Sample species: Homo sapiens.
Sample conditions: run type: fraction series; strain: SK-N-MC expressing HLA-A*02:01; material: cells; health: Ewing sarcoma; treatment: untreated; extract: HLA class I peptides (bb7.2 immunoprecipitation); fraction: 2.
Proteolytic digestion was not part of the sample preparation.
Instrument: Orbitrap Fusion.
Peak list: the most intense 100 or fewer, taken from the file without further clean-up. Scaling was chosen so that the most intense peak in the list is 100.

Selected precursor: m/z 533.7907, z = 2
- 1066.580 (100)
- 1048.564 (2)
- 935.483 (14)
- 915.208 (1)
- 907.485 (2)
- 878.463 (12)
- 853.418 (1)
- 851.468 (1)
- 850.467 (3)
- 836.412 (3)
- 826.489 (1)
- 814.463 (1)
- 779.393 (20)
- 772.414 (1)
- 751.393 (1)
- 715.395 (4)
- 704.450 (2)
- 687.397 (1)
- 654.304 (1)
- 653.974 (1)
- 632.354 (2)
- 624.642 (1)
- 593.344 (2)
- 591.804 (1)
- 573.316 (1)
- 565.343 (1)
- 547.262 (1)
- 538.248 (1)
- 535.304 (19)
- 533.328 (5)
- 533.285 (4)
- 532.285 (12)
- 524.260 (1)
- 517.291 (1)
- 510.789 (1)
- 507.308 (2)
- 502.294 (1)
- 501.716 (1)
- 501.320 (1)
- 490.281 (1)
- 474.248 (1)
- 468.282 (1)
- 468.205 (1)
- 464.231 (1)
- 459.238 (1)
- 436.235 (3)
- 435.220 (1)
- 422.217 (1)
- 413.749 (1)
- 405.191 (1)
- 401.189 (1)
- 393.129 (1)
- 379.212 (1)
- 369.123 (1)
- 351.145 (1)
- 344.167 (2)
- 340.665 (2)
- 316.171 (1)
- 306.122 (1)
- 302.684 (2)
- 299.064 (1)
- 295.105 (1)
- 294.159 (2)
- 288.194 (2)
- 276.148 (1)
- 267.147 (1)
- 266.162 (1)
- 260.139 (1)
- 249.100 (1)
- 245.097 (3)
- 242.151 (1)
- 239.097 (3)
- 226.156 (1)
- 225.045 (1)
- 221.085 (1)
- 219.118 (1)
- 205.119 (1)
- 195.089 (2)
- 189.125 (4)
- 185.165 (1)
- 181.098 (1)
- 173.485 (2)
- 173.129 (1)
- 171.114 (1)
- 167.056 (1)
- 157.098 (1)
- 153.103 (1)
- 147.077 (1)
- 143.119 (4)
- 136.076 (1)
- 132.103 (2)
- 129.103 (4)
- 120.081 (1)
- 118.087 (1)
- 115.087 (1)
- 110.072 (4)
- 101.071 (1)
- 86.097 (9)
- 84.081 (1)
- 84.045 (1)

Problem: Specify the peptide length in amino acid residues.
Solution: 10 residues long.

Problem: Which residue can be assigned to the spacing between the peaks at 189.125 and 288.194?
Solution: The difference is 99.069, which corresponds to valine (V), residue mass 99.068.

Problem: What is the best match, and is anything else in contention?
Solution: IQHGVPM(ox)VGI 98%

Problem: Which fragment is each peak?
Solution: 132.103 y1 | 189.125 y2 | 288.194 y3 | 242.151 b2 | 379.212 b3 | 436.235 b4 | 632.354 b6 | 779.393 b7 | 878.463 b8 | 935.483 b9 | 171.114 y2-H2O | 468.282 y5-CH4SO | 517.291 b5-H2O | 715.395 b7-CH4SO | 814.463 b8-CH4SO | 459.238 b9-H2O(2+) | 751.393 a7 | 850.467 a8 | 907.485 a9 | 1066.580 p | 294.159 internal-HGV | 344.167 internal-VPM(ox) | 401.189 internal-GVPM(ox) | 422.217 internal-QHGV | 84.045 Imm-Q-NH3 | 86.097 Imm-L/I | 101.071 Imm-Q | 110.072 Imm-H | 851.468 a8 isotope

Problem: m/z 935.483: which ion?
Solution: The identity of the m/z 935.483 peak is b9: the first 9 residues (IQHGVPMVG), charge 1+.

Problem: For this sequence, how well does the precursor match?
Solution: Calculation gives m/z 533.7893, hence an error of +2.6 ppm.

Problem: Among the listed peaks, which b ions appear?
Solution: b2, b3, b4, b6, b7, b8 and b9.

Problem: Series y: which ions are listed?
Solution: y1, y2 and y3.